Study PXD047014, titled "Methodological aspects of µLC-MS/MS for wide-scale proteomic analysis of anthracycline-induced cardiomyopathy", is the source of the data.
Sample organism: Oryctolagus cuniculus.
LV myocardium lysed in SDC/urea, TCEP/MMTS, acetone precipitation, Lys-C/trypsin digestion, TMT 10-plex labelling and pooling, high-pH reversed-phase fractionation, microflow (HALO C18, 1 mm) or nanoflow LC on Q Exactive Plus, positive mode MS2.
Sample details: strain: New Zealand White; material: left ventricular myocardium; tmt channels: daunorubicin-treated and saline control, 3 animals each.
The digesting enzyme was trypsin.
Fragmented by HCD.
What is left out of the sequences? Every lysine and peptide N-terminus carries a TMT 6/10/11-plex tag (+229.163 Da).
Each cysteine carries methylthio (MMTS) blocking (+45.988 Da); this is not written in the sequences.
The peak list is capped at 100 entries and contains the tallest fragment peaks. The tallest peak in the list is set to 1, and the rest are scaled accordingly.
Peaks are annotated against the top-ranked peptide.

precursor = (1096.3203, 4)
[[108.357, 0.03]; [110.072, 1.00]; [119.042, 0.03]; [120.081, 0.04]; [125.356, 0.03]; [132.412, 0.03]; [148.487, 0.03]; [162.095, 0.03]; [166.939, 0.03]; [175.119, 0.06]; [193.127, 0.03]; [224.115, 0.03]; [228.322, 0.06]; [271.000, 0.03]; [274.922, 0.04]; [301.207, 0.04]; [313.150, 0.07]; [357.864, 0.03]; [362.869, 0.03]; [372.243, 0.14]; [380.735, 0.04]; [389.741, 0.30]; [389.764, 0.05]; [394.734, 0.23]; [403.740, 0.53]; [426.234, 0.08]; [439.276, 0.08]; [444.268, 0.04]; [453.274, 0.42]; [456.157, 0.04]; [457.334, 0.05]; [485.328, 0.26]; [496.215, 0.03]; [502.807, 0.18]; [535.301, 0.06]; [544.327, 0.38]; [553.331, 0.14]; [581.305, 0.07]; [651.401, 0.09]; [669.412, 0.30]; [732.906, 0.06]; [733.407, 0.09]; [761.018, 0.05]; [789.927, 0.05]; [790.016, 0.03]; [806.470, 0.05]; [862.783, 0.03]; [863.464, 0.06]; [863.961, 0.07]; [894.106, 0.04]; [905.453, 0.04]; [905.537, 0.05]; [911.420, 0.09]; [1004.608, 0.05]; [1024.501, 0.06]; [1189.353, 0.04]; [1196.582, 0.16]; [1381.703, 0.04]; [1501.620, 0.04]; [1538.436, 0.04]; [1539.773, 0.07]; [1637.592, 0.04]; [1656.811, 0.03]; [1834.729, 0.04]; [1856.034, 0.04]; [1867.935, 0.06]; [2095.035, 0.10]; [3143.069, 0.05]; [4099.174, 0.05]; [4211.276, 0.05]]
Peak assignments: 175.119 = y1 | 581.305 = y5 | 911.420 = y8 | 1024.501 = y9 | 1196.582 = y11 | 2095.035 = y20 | 301.207 = b1 | 372.243 = b2 | 485.328 = b3 | 669.412 = b5 | 806.470 = b6 | 403.740 = b6^2 | 905.537 = b7 | 453.274 = b7^2 | 1004.608 = b8 | 502.807 = b8^2 | 553.331 = b9^2 | 732.906 = b12^2 | 789.927 = b13^2 | 863.464 = b14^2 | 651.401 = b5-H2O | 394.734 = b6-H2O^2 | 444.268 = b7-H2O^2 | 544.327 = b9-H2O^2 | 457.334 = a3 | 313.150 = int. PTN | 426.234 = int. PTNL | 110.072 = immonium H | 120.081 = immonium F | 733.407 = b12^2 M+1 | 863.961 = b14^2 M+1
Hits:
  AALPSHVVTMLDNFPTNLHPMSQLSAAITALNSESTFAR - 90%
Modifications: only the fixed ones; Molecular formula: C190[13C]4H310N51[15N]O59S2; Matched intensity: 73%; Bonds covered: 17 of 38; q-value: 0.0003; Protein: Citrate synthase (CS, A0A5F9DU85); Position in protein: 145-183; Precursor neutral mass: 4381.252 Da; Stretches of unproven order: P4-S5, M10-D12, P15-H19, P20-I28, T29-A30, N32-E34, S35-A38